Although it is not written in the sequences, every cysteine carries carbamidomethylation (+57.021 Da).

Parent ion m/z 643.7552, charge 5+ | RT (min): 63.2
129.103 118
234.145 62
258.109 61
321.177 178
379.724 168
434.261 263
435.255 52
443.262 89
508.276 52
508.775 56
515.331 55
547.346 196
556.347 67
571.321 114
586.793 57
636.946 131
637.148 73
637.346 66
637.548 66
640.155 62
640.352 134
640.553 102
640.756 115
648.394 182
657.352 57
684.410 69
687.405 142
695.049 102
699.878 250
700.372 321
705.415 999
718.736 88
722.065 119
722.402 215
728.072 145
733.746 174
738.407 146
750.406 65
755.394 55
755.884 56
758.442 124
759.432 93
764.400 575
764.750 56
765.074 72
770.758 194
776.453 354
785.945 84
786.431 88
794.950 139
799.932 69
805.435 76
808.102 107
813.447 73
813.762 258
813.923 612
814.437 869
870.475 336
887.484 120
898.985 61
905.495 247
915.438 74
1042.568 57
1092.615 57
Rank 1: KGELTQEEKELLEVIGKGTVQEAGTLLSSK (prob. 99%)
Modifications: none; Backbone bonds with an ion: 18 of 29; Protein's organism: Homo sapiens
Peak assignments: y7 (705.415), b13(2+) (764.400), y8 (776.453), b15(2+) (870.475), y4 (434.261), b12(2+) (699.878), y9 (905.495), y5 (547.346), b21(3+) (770.758), y6 (648.394), y3 (321.177), y8-H2O(2+) (379.724), y15(2+) (738.407), b20(3+) (728.072), y7-H2O (687.405), y16(2+) (794.950), parent-NH3(5+) (640.352), y8-H2O (758.442), y9-H2O (887.484), y1-H2O (129.103), parent-NH3(5+) 13C2 (640.756), b19(3+) (695.049), parent-NH3(5+) 13C (640.553), y8-NH3 (759.432), y16-NH3(2+) (786.431), y16-H2O(2+) (785.945), b8 (915.438), parent-H2O(5+) (640.155), y2 (234.145), int. QE (258.109), b16(2+) (898.985), b6 (657.352), b10(2+) (586.793), y10-H2O(2+) 13C (508.775), b13-NH3(2+) (755.884), b13-H2O(2+) (755.394), y10-H2O(2+) (508.276)

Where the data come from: The sample under study is from Homo sapiens. Proteolysis: trypsin. Tandem mass spectra were obtained by HCD.